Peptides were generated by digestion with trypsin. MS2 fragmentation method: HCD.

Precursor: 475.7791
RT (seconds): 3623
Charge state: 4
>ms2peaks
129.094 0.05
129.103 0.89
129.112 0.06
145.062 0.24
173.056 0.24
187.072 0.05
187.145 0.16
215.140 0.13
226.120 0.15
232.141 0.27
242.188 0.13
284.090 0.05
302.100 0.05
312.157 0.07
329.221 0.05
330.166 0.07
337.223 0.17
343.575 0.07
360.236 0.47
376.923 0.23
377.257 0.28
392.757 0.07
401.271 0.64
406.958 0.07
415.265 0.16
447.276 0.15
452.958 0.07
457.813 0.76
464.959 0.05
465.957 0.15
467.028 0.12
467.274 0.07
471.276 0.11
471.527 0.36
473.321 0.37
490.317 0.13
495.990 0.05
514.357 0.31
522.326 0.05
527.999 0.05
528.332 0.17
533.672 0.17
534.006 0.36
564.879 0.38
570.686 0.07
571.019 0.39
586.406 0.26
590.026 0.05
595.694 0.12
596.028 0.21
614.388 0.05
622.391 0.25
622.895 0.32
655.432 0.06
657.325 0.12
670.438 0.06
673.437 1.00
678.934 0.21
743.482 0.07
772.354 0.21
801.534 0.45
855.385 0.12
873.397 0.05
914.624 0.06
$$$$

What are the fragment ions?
{"232.141": "y2", "360.236": "y3", "473.321": "y4", "586.406": "y5", "673.437": "y6", "337.223": "y6^2+", "801.534": "y7", "401.271": "y7^2+", "914.624": "y8", "457.813": "y8^2+", "514.357": "y9^2+", "564.879": "y10^2+", "376.923": "y10^3+", "622.391": "y11^2+", "415.265": "y11^3+", "678.934": "y12^2+", "452.958": "y12^3+", "533.672": "y14^3+", "595.694": "y16^3+", "173.056": "b2", "302.100": "b3", "657.325": "b6", "772.354": "b7", "873.397": "b8", "655.432": "y6-H2O", "392.757": "y7-NH3^2+", "284.090": "b3-H2O", "855.385": "b8-H2O", "145.062": "a2", "471.276": "p-H2O^4+", "471.527": "p-NH3^4+", "187.072": "GE internal", "187.145": "TL-CO internal", "215.140": "TL internal", "242.188": "KL internal", "312.157": "LDT-H2O internal", "329.221": "IKS internal", "330.166": "LDT internal", "377.257": "y10^3+ isotope", "596.028": "y16^3+ isotope", "622.895": "y11^2+ isotope"}

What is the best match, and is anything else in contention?
  DGENKLDTLIKSLLKGR [99%]

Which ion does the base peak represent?
The peak at m/z 673.437 is the ion y6, which here means the last 6 residues (SLLKGR), charge 1+.

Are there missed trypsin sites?
Missed after K5, K11 and K15; count 3.